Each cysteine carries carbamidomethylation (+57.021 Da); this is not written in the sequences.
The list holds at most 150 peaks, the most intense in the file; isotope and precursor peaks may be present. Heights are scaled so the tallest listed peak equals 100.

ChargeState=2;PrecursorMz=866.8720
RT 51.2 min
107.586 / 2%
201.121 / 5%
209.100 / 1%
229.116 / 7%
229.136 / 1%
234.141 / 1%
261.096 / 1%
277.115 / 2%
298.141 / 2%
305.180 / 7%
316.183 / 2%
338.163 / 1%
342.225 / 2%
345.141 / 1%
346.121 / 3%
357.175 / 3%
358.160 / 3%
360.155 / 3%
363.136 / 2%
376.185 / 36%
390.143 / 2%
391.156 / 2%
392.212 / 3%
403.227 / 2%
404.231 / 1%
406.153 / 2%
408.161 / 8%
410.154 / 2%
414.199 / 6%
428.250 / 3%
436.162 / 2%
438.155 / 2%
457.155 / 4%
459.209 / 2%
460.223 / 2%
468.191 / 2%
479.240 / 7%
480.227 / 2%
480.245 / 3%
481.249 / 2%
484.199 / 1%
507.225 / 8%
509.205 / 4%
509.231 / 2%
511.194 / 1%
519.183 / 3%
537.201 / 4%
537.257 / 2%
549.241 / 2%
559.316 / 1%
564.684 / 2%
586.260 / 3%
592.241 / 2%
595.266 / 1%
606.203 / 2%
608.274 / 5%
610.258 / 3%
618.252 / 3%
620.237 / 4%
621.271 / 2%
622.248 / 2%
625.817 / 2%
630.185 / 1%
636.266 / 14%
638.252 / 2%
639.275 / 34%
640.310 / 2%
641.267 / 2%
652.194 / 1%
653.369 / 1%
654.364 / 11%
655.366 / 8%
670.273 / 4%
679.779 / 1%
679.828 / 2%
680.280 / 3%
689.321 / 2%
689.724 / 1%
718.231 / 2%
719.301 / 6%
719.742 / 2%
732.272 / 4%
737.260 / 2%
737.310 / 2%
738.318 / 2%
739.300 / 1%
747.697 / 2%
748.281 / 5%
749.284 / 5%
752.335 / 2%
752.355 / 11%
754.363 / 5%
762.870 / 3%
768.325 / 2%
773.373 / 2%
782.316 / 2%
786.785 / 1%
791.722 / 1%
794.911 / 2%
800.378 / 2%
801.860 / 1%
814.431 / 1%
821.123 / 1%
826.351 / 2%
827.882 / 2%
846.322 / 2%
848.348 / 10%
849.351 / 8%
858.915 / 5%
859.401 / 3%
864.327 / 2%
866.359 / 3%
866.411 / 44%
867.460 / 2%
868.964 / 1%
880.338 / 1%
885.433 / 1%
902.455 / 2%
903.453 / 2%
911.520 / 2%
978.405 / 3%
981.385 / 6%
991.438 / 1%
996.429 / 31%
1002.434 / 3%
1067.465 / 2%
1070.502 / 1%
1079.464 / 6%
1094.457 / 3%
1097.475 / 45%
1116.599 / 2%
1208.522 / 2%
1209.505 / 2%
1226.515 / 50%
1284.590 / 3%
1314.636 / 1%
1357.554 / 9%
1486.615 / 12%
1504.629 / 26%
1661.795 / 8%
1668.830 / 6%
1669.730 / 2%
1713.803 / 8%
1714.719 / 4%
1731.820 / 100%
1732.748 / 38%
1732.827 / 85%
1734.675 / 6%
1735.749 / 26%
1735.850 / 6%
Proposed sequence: VEFMETEDICSSASK (confidence 99%)
PTMs: only the fixed ones
Molecular formula: C71H113N17O29S2
Monoisotopic mass: 1731.7332 Da
Intensity explained: 41%
Bond coverage: 11 of 14
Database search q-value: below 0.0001
Order taken from the database: V1-E2, E7-D8, S14-K15
Annotation: 201.121 = a2 | 229.116 = b2 | 234.141 = y2 | 277.115 = int EF | 305.180 = y3 | 346.121 = int TED | 358.160 = int EDI | 376.185 = b3 | 392.212 = y4 | 459.209 = int TEDI | 479.240 = y5 | 480.245 = y5 isotope | 481.249 = y5 2nd isotope | 507.225 = b4 | 509.205 = int FMET | 537.201 = int EFME | 549.241 = y10²⁺ | 608.274 = a5 | 618.252 = b5-H2O | 621.271 = y6-H2O | 622.248 = y6-NH3 | 636.266 = b5 | 639.275 = y6 | 670.273 = y12-H2O²⁺ | 719.301 = b6-H2O | 737.310 = b6 | 738.318 = b6 isotope | 752.355 = y7 | 848.348 = b7-H2O | 849.351 = b7-H2O isotope | 978.405 = y9-H2O | 981.385 = b8 | 996.429 = y9 | 1079.464 = y10-H2O | 1094.457 = b9 | 1097.475 = y10 | 1226.515 = y11 | 1357.554 = y12 | 1486.615 = y13-H2O | 1504.629 = y13

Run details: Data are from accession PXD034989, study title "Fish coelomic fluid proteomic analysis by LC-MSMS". Digest: trypsin. Instrument | timsTOF Pro.